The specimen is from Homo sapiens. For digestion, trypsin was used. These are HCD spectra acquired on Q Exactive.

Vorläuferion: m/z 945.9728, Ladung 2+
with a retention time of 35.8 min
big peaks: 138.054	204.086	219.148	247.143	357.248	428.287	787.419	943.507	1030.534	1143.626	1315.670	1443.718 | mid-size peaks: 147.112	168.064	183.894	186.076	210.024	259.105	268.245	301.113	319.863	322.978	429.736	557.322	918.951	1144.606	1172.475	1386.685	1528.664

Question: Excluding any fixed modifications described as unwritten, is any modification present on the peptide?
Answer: Yes. Reportable: carbamidomethylation on D7.

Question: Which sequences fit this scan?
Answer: {"VFSNGAD(cam)LSGVTEEAPLK": "highly likely"}

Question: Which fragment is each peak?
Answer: 147.112 -> y1, 357.248 -> y3, 428.287 -> y4, 557.322 -> y5, 787.419 -> y7, 943.507 -> y9, 1030.534 -> y10, 1143.626 -> y11, 1315.670 -> y12, 1386.685 -> y13, 1443.718 -> y14, 247.143 -> b2, 219.148 -> a2, 259.105 -> int SNG, 301.113 -> int GAD(cam)

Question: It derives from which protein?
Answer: Alpha-1-antitrypsin (SERPINA1, P01009), residues 335 to 352.

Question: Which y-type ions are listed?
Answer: y1, y3, y4, y5, y7, y9, y10, y11, y12, y13 and y14.

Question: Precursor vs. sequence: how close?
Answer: The calculated m/z comes out at 945.9758, for an error of -3.2 ppm.

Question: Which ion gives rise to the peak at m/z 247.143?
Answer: The identity of the m/z 247.143 peak is b2: the first 2 residues (VF), charge 1+.